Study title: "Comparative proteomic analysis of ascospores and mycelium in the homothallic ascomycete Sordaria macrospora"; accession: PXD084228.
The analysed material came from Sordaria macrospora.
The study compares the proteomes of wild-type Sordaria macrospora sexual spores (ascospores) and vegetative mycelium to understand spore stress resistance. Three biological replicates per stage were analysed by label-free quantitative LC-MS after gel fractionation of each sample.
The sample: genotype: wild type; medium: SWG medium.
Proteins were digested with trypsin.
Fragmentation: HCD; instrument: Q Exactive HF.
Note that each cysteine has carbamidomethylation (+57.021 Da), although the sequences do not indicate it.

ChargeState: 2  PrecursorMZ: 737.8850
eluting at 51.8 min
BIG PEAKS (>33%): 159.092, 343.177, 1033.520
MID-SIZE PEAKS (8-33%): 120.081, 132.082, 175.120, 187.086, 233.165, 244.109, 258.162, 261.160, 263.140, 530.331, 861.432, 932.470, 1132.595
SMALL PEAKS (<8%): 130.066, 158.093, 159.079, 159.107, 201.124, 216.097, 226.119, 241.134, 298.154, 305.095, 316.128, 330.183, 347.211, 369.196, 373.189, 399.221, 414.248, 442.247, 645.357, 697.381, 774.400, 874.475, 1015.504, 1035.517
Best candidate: VGWVTASEDIIER
Probability: 0.99
Mods: none
Molecular formula: C65H103N17O22
Monoisotopic mass: 1473.7464 Da
Precursor mass error: +6.2 ppm
Cleavages seen: 8 of 12
Organism: Sordaria macrospora
Residues whose order the peaks leave open: V1-W3, I10-E12
Assigned peaks:
175.120  y1 +R
530.331  y4 +IIE
645.357  y5 +D
774.400  y6 +E
861.432  y7 +S
932.470  y8 +A
1033.520  y9 +T
1132.595  y10 +V
343.177  b3 +VGW
442.247  b4 +V
158.093  y1-NH3
1015.504  y9-H2O
414.248  a4
201.124  int VT
244.109  int GW
159.092  imm(W)